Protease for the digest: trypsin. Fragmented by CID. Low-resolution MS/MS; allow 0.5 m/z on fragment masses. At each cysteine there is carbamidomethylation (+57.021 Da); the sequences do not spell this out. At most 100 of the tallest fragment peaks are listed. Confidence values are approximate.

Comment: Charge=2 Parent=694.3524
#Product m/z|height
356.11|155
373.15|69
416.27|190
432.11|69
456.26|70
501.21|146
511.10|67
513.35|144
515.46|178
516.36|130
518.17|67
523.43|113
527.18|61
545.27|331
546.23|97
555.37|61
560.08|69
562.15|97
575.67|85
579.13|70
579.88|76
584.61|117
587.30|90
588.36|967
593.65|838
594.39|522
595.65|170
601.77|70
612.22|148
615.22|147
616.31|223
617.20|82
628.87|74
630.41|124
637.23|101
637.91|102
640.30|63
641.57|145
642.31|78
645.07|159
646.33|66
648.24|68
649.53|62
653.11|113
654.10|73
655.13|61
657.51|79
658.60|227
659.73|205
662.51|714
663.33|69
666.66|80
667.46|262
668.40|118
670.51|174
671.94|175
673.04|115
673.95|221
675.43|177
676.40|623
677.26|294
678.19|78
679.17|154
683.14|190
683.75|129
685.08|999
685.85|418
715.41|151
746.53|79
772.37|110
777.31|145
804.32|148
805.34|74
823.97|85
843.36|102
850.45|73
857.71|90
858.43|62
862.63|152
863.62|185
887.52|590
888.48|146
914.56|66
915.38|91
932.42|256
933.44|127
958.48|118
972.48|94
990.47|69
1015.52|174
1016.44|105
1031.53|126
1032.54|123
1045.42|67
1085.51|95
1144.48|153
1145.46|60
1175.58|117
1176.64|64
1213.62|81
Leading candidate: IVCGAGDVAELQR
P(correct): 0.99
Mods: only the fixed ones | Molecular formula: C57H98N18O20S | Intensity explained: 31% | Bonds covered: 11 of 12
Interpreted peaks: 373.15 b3 | 416.27 y3 | 501.21 b5 | 545.27 y4 | 546.23 y4 isotope | 588.36 y11++ | 616.31 y5 | 617.20 y5 isotope | 637.91 y12++ | 685.08 p-H2O++ | 715.41 y6 | 772.37 b8 | 843.36 b9 | 887.52 y8 | 888.48 y8 isotope | 958.48 y9 | 972.48 b10 | 1015.52 y10 | 1016.44 y10 isotope | 1085.51 b11 | 1175.58 y11 | 1176.64 y11 isotope | 1213.62 b12